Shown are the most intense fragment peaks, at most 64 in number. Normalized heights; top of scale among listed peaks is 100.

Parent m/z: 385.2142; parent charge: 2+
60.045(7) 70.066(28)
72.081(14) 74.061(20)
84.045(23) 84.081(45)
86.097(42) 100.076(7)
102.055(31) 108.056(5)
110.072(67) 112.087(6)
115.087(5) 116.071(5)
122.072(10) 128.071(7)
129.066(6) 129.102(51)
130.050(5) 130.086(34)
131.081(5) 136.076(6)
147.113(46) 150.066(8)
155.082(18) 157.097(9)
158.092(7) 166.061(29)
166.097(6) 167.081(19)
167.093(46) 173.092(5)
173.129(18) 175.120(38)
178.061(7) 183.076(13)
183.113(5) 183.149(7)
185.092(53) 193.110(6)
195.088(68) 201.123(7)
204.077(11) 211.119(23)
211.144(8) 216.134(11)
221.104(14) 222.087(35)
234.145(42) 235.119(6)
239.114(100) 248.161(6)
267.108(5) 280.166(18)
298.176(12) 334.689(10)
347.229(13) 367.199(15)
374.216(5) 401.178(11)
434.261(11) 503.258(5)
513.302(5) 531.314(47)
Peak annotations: 147.11 is y1 | 234.15 is y2 | 347.23 is y3 | 434.26 is y4 | 531.31 is y5 | 334.69 is y6++ | 239.11 is b2 | 129.10 is y1-H2O | 130.09 is y1-NH3 | 216.13 is y2-H2O | 513.30 is y5-H2O | 221.10 is b2-H2O | 74.06 is a1 | 211.12 is a2 | 157.10 is internal-PS-CO | 167.08 is internal-PS-H2O | 173.13 is internal-SI-CO | 183.11 is internal-SI-H2O | 185.09 is internal-PS | 201.12 is internal-SI | 235.12 is internal-HP | 280.17 is internal-PSI-H2O | 298.18 is internal-PSI | 60.05 is imm(S) | 70.07 is imm(P) | 84.08 is imm(K-NH3) | 86.10 is imm(L/I) | 110.07 is imm(H)
Matches:
* THPSISK 0.99
Calculated monoisotopic mass: 768.4130 Da | Intensity explained: 61% | Bond coverage: 6 of 6 | Species: Caenorhabditis elegans

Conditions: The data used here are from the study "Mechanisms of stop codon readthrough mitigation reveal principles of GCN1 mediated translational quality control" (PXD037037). Species in the dataset: Caenorhabditis elegans and Homo sapiens. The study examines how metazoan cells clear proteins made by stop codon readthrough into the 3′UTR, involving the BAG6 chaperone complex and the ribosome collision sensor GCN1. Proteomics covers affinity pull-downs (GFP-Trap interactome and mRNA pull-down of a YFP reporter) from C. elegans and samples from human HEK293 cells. Digestion enzyme: trypsin. Fragmentation was carried out by HCD, with Q Exactive HF as the instrument.